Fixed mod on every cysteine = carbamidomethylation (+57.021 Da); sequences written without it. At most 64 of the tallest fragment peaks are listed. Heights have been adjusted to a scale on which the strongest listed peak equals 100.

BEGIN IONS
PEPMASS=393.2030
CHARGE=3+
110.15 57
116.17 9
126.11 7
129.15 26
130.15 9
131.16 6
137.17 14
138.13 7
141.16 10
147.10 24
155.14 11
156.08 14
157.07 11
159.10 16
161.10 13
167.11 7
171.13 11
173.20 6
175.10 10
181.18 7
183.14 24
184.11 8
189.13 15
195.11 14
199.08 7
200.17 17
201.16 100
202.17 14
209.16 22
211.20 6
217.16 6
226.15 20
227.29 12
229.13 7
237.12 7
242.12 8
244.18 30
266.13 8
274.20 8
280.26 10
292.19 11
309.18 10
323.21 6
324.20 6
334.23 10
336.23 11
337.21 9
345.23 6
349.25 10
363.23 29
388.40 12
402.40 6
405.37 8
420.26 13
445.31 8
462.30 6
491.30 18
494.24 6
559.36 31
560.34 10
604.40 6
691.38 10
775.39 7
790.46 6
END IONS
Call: DLSSSEPVHAK[+8.0142] - 99%
Elemental formula: C43[13C]6H80N12[15N]2O19
Precursor error: +0.5 ppm
Matched intensity: 40%
Protein's organism: Homo sapiens
Precursor neutral mass: 1176.587 Da
What each peak is:
m/z 110.15: imm H
m/z 137.17: y1-H2O
m/z 155.14: y1
m/z 201.16: a2
m/z 209.16: y2-NH3
m/z 211.20: b2-H2O
m/z 226.15: y2
m/z 229.13: b2
m/z 280.26: y5++
m/z 363.23: y3
m/z 388.40: y7++
m/z 445.31: y4-NH3
m/z 462.30: y4
m/z 559.36: y5
m/z 560.34: y5 isotope
m/z 775.39: y7

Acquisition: This one is from Homo sapiens. Which instrument? Orbitrap Fusion. Expect fragment mass errors of up to 0.5 m/z.